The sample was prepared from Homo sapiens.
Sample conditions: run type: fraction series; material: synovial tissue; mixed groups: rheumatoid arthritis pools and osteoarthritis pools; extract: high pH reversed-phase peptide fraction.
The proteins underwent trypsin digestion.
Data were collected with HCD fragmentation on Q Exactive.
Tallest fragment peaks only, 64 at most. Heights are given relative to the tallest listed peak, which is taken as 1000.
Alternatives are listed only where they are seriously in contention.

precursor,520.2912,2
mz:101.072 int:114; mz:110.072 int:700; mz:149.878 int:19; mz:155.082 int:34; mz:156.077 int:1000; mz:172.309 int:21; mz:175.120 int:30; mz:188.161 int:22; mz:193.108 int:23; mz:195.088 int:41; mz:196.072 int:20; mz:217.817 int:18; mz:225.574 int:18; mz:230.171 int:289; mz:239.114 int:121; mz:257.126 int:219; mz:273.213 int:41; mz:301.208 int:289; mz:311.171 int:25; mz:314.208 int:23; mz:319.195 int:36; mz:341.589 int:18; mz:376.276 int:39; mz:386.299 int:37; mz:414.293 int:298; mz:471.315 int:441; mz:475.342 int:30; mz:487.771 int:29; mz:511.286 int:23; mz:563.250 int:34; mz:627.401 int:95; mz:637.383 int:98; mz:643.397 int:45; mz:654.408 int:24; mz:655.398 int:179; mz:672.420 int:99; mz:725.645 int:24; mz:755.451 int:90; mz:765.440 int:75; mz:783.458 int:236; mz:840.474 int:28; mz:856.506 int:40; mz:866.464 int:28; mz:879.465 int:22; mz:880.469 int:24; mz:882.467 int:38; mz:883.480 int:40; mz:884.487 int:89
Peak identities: 156.077 = y(1) +H, 257.126 = y(2) +T, 301.208 = b(1) +(tmt)-A, 414.293 = b(2) +I, 471.315 = b(3) +G, 655.398 = b(5) +PS, 783.458 = b(6) +Q, 239.114 = y(2)-H2O, 637.383 = b(5)-H2O, 765.440 = b(6)-H2O, 273.213 = a(1), 386.299 = a(2), 627.401 = a(5), 511.286 = p-H2O++, 155.082 = int. GP, 101.072 = imm(Q), 110.072 = imm(H), 230.171 = intact tag
Rank 1: (tmt)-AIGPSQTH 98%
Chemical formula: C42[13C]4H75N12[15N]O14 | Calculated monoisotopic mass: 1038.5661 Da | Precursor mass error: +1.7 ppm | Bonds covered: 6 of 7 | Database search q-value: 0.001 | Protein match: Proteoglycan 4 (PRG4, Q92954) | Position in protein: 1307-1314 | Peptide ends: one end was not made by the enzyme | Residues whose order the peaks leave open: P4-S5